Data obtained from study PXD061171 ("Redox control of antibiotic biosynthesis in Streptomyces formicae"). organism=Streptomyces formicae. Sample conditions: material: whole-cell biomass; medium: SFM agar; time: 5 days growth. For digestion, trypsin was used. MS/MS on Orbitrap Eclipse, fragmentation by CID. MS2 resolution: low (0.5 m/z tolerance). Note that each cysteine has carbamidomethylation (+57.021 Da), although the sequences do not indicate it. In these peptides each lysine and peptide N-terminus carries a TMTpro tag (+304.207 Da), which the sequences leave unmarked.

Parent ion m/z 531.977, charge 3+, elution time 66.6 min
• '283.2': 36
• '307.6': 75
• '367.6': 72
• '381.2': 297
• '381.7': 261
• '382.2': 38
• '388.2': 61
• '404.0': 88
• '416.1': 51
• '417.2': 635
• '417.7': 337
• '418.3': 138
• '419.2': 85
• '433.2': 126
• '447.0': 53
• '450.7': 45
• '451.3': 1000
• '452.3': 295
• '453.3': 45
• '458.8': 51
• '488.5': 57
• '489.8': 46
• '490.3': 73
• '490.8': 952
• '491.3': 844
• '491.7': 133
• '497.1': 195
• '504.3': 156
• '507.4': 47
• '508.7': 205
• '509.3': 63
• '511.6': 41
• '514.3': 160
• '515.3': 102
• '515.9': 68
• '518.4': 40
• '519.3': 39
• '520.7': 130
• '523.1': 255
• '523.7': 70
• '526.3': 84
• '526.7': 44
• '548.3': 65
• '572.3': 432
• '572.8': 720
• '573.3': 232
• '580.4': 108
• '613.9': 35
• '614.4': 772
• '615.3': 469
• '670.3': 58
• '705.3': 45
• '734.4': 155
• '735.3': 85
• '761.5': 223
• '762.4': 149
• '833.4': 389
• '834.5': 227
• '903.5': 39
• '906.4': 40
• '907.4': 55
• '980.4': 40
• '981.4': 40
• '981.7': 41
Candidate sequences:
1. ATAGEVFYK (confidence 98%)
Formula: C62[13C]14H118N12[15N]4O20
Order not shown by the fragments: A1-A3, G4-E5
Assignments: 307.6 (y2++); 367.6 (b5++); 381.2 (y3++); 417.2 (b6++); 433.2 (y1-H2O); 451.3 (y1); 452.3 (y1 13C); 490.8 (b7++); 523.7 (y6++); 526.3 (precursor-H2O+++); 548.3 (b3); 572.8 (b8++); 614.4 (y2); 734.4 (b5); 735.3 (b5 13C); 761.5 (y3); 833.4 (b6); 834.5 (b6 13C)